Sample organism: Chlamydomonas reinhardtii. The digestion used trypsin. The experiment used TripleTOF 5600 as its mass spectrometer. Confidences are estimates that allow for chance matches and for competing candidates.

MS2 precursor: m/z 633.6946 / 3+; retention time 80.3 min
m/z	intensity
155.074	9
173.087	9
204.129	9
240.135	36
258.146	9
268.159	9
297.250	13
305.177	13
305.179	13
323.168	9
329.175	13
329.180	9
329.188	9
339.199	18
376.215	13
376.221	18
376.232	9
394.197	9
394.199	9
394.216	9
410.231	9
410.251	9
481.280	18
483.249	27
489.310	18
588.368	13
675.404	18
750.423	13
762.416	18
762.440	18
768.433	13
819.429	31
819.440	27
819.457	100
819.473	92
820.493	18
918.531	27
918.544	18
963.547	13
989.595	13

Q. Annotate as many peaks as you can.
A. 240.135 [b3-H2O] | 258.146 [b3] | 305.179 [y3] | 329.180 [b4] | 376.221 [y4] | 410.231 [y9^2] | 481.280 [internal PGLAAA] | 483.249 [b6-H2O] | 489.310 [y5] | 588.368 [y6] | 675.404 [y7] | 750.423 [b9-H2O] | 762.440 [y8] | 768.433 [b9] | 819.457 [y9] | 918.531 [y10]

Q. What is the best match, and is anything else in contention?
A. ASVATAPGLAAAVGSSVLATGK
How sure: 99%
Other possibilities: n/a

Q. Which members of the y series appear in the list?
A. y3, y4, y5, y6, y7, y8, y9 and y10.

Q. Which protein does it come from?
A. Uncharacterized protein (CHLRE_12g509750v5, A8IKI9), residues 412 to 433.